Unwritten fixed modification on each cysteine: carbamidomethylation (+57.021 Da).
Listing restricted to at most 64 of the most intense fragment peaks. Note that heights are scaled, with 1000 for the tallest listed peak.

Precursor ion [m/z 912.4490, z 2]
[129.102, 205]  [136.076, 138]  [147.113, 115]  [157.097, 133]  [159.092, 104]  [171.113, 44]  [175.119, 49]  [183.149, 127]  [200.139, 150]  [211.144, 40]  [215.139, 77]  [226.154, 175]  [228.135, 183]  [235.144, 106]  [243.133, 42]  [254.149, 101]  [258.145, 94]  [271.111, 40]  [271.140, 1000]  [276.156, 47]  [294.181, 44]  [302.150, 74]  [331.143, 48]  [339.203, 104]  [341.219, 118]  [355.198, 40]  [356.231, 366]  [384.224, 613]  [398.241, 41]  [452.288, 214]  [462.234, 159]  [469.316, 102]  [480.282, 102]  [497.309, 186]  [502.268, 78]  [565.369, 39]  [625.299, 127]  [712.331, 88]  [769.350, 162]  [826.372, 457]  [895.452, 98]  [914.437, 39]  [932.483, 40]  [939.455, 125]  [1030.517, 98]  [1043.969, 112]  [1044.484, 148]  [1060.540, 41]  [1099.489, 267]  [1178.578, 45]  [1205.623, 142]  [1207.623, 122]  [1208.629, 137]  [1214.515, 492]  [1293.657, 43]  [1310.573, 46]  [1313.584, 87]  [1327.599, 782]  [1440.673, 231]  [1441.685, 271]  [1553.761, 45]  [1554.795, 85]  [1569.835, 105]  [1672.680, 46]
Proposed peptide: GVNLILDCIGGSYWEK
Est. probability: 0.99
Close rivals: none close
Elemental formula: C82H126N20O25S
Theoretical neutral mass: 1822.8924 Da
Matched intensity: 72%
Bonds covered: 14 of 15
Protein's organism: Homo sapiens
Neutral mass: 1822.883 Da
Residues the ladder does not order: G1-V2
Marked peaks: y1 at 147.113; y2 at 276.156; y3 at 462.234; y4 at 625.299; y5 at 712.331; y6 at 769.350; y7 at 826.372; y8 at 939.455; y9 at 1099.489; y10 at 1214.515; y11 at 1327.599; y12 at 1440.673; y13 at 1553.761; b2 at 157.097; b3 at 271.140; b4 at 384.224; b5 at 497.309; y2-18 at 258.145; y11-17 at 1310.573; b5-17 at 480.282; a2 at 129.102; a4 at 356.231; a5 at 469.316; int(IG) at 171.113; int(NL-28) at 200.139; int(NL) at 228.135; int(CIG) at 331.143; int(NLI) at 341.219; imm(Y) at 136.076; imm(W) at 159.092; y12 M+1 at 1441.685

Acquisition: Organism(s): Homo sapiens. The sample: run type: fraction series; strain: Hep3B; material: cells; health: hepatocellular carcinoma; method: Q Exactive, data-dependent LC-MS/MS; fraction: fraction 16. Fragmentation: HCD.